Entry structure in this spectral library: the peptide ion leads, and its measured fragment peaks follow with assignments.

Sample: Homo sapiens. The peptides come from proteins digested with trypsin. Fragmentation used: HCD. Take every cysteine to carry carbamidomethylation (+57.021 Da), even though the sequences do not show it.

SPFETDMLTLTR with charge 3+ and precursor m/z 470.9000
112.087 (0.05) = immonium R-NH3
120.081 (0.30) = immonium F
157.097 (0.21) = a2
158.092 (0.08) = y1-NH3
175.119 (0.17) = y1
185.092 (0.14) = b2
186.091 (0.05)
187.144 (0.09) = internal LT-CO
206.121 (0.05)
215.138 (0.05) = internal LT
217.134 (0.18) = internal PF-CO
236.647 (0.15) = y4-H2O²⁺
241.129 (0.14)
245.129 (0.14) = internal PF
249.123 (0.16) = internal FE-CO
258.156 (0.85) = y2-H2O
269.125 (0.05)
276.166 (0.15) = y2
277.119 (0.13) = internal FE
314.150 (0.09) = b3-H2O
332.159 (0.10) = b3
354.213 (0.05)
371.240 (0.38) = y3-H2O
374.170 (0.11) = internal PFE
389.249 (0.33) = y3
428.260 (0.07)
461.202 (0.13) = b4
490.298 (1.00) = y4
544.243 (0.05) = b5-H2O
567.362 (0.12)
585.371 (0.26) = y5-H2O
590.246 (0.11) = internal PFETD
603.377 (0.12) = y5
659.262 (0.10) = b6-H2O
677.276 (0.29) = b6
716.414 (0.09) = y6-H2O
732.317 (0.05)
790.305 (0.06) = b7-H2O
808.317 (0.07) = b7
932.484 (0.06) = y8-H2O
Confidence: confident

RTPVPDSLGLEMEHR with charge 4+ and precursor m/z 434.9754
120.081 (0.12)
143.119 (0.11)
164.111 (1.00)
173.129 (0.15)
175.120 (0.18) = y1
178.109 (0.18) = b3²⁺
185.092 (0.12) = internal PD-CO
208.954 (0.09)
210.951 (0.28)
212.948 (0.08)
213.088 (0.30) = internal PD
213.646 (0.11)
214.130 (0.17)
230.162 (0.10) = a2
258.157 (0.95) = b2
282.109 (0.10) = internal PDS-H2O
300.120 (0.28) = internal PDS
311.184 (0.09)
312.179 (0.30) = y2
322.917 (0.11)
367.199 (0.12)
377.734 (0.12)
426.283 (0.64) = a4
428.541 (0.17) = y11³⁺
441.221 (0.17) = y3
454.279 (0.83) = b4
536.267 (0.12) = y9²⁺
555.315 (0.09)
572.263 (0.43) = y4
593.783 (0.09) = y10²⁺
632.342 (0.13)
642.309 (0.30) = y11²⁺
666.364 (0.10) = b6
672.410 (0.11)
701.305 (0.45) = y5
814.390 (0.14) = y6
871.413 (0.76) = y7
984.493 (0.12) = y8
1071.528 (0.15) = y9
1186.554 (0.10) = y10
Confidence: confident